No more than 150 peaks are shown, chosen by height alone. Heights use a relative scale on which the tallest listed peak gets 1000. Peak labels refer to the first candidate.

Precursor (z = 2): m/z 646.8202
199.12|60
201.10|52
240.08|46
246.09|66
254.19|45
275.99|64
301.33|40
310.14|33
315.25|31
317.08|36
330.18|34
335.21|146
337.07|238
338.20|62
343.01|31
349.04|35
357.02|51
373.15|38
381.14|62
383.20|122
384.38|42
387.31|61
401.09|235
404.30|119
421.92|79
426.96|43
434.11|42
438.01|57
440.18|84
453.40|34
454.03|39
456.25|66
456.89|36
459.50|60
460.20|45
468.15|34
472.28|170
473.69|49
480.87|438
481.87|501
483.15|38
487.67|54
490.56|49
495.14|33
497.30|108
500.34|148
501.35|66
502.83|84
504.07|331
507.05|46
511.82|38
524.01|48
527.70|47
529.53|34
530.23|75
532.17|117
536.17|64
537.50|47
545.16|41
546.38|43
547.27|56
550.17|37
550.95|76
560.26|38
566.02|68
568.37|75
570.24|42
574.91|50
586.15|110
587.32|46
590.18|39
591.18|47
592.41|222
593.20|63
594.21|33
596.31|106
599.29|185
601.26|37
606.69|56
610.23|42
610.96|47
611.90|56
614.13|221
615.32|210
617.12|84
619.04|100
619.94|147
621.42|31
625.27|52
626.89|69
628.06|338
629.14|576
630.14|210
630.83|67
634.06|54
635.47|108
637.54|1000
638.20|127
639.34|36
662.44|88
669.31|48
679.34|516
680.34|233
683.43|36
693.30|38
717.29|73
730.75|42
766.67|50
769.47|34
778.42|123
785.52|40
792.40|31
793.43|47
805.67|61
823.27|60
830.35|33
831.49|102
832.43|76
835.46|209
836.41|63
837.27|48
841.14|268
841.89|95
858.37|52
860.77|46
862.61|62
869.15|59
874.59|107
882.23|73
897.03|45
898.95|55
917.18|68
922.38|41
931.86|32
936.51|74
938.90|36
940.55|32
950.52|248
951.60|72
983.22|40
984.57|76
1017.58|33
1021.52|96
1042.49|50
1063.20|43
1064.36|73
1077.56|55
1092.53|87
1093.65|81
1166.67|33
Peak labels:
335.21 y3
592.41 y6
679.34 y7
778.42 y8
835.46 y9
950.52 y10
1021.52 y11
1092.53 y12
201.10 b2
614.13 b7
254.19 b3-H2O
440.18 b5-H2O
497.30 b6-H2O
596.31 b7-H2O
637.54 p-H2O 2+
680.34 y7 iso1
836.41 y9 iso1
951.60 y10 iso1
Rank 1: EAAADGVSGTVSTK (confidence 0.99)
Calculated monoisotopic mass: 1291.6256 Da | Error: +0.2 ppm | Matched intensity: 26% | Bond coverage: 8 of 13 | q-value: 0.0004 | Taxon: Ceratopteris richardii

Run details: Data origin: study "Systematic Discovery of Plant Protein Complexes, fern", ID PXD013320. Derived from Ceratopteris richardii. Cleaved with trypsin. Note that the instrument was Orbitrap Fusion. Expect fragment mass errors of up to 0.5 m/z.